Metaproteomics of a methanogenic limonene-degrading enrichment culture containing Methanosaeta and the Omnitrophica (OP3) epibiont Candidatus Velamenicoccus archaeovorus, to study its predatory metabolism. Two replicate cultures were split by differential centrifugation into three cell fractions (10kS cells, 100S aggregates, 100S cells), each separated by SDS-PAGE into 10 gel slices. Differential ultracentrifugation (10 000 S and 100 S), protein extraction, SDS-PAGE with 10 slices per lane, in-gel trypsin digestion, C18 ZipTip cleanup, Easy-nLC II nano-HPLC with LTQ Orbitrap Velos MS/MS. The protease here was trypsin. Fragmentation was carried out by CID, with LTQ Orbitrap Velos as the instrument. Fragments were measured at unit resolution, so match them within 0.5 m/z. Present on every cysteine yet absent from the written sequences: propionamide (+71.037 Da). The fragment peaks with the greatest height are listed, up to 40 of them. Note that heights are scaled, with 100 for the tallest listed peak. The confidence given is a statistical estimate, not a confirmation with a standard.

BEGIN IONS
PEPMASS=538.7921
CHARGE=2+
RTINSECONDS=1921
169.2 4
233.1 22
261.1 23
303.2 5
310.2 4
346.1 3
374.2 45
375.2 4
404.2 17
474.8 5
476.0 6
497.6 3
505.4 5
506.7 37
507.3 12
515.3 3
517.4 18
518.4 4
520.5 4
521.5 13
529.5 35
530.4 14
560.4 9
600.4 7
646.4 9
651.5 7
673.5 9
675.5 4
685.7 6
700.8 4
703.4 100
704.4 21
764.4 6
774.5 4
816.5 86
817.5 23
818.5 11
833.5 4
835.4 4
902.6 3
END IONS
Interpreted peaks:
* 303.2 = y2 +QR
* 404.2 = y3 +T
* 517.4 = y4 +I
* 646.4 = y5 +E
* 703.4 = y6 +G
* 816.5 = y7 +I
* 261.1 = b2 +M[Oxidation]I
* 374.2 = b3 +I
* 560.4 = b5 +GE
* 673.5 = b6 +I
* 774.5 = b7 +T
* 902.6 = b8 +Q
* 233.1 = a2
* 346.1 = a3
* 529.5 = precursor-H2O++
* 375.2 = b3 isotope
* 518.4 = y4 isotope
* 704.4 = y6 isotope
* 817.5 = y7 isotope
Hits:
1. M[Oxidation]IIGEITQR, confident
Modified residues: oxidation on M1 | Monoisotopic mass: 1075.5696 Da | Precursor error: +0.1 ppm | Intensity explained: 73% | Cleavages seen: 7 of 8 | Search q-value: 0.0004 | Precursor neutral mass: 1075.570 Da